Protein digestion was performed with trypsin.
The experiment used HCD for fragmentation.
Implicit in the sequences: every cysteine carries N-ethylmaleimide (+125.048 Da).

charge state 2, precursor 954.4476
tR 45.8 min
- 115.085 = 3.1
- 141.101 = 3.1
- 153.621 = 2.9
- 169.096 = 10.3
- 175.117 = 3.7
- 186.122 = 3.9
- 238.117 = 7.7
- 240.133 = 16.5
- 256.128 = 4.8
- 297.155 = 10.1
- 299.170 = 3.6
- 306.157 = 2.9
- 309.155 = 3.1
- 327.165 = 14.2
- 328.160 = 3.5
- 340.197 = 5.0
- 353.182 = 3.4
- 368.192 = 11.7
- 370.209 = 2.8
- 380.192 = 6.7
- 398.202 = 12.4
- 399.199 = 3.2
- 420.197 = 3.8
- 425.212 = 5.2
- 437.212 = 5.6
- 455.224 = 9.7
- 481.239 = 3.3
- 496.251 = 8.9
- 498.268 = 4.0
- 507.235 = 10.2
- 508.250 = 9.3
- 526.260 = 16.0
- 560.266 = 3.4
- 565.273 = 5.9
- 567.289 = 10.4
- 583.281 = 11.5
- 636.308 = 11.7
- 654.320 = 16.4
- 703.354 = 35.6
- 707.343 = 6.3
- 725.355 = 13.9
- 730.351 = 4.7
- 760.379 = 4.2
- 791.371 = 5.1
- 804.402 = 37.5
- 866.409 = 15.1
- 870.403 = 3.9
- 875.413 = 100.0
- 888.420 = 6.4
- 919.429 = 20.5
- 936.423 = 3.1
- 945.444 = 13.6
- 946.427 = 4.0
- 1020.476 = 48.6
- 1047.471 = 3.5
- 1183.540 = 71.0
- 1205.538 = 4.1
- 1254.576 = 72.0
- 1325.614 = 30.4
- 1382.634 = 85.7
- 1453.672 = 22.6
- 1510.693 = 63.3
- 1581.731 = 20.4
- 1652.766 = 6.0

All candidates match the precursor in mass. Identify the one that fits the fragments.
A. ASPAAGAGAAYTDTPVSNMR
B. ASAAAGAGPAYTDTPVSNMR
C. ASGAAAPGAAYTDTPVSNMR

Option A. In terms of matched b and y ions, the counts are 28 for A, 15 for B and 19 for C.

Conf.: confident, 99%
Ions assigned:
875.413	y18^2+
1382.634	y13
1254.576	y11
1183.540	y10
1510.693	y15
1020.476	y9
804.402	y7
703.354	y6
1325.614	y12
1453.672	y14
919.429	y8
1581.731	y16
240.133	int(PAA)
654.320	b9
526.260	b7
866.409	y18-18^2+
327.165	b4
725.355	b10
945.444	precursor-18^2+
398.202	b5
636.308	b9-18
368.192	int(PAAGA)
583.281	b8
169.096	int(PA)
507.235	y4
297.155	int(PAAG)
455.224	b6
508.250	b7-18
238.117	b3-18
380.192	b5-18
888.420	b11
707.343	b10-18
1652.766	y17
565.273	b8-18
437.212	b6-18
425.212	int(PAAGAG)
791.371	y16^2+
256.128	b3
1205.538	b14
498.268	a7
870.403	b11-18
420.197	y3
175.117	y1
299.170	a4
309.155	b4-18
141.101	int(PA-28)
306.157	y2
370.209	a5